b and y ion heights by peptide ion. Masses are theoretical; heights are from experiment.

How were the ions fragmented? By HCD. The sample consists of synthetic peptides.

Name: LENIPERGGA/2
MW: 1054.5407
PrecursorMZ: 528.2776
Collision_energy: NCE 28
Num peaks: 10
243.13 220 b2
293.65 40 y6 2+
357.18 410 b3
360.20 20 y4
470.26 90 b4
489.24 20 y5
586.29 999 y6
699.38 70 y7
813.42 250 y8
942.46 30 y9

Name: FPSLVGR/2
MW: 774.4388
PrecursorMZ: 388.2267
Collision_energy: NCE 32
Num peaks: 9
175.12 160 y1
232.14 70 y2
245.13 60 b2
314.69 280 y6 2+
331.21 190 y3
332.16 20 b3
444.29 270 y4
531.32 999 y5
628.38 290 y6

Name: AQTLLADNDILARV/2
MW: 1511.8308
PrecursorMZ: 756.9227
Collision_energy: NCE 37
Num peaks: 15
200.10 759 b2
274.19 100 y2
301.15 569 b3
345.22 150 y3
414.23 90 b4
458.31 190 y4
527.32 20 b5
571.39 470 y5
686.42 100 y6
800.46 500 y7
915.49 420 y8
986.53 999 y9
1099.61 749 y10
1212.69 240 y11
1313.74 290 y12

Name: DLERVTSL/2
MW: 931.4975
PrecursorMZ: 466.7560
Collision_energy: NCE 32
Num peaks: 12
132.10 446 y1
219.13 461 y2
229.12 154 b2
257.63 31 b4 2+
320.18 15 y3
357.69 15 b6 2+
514.26 307 b4
575.35 215 y5
613.33 169 b5
704.39 999 y6
714.38 307 b6
801.41 261 b7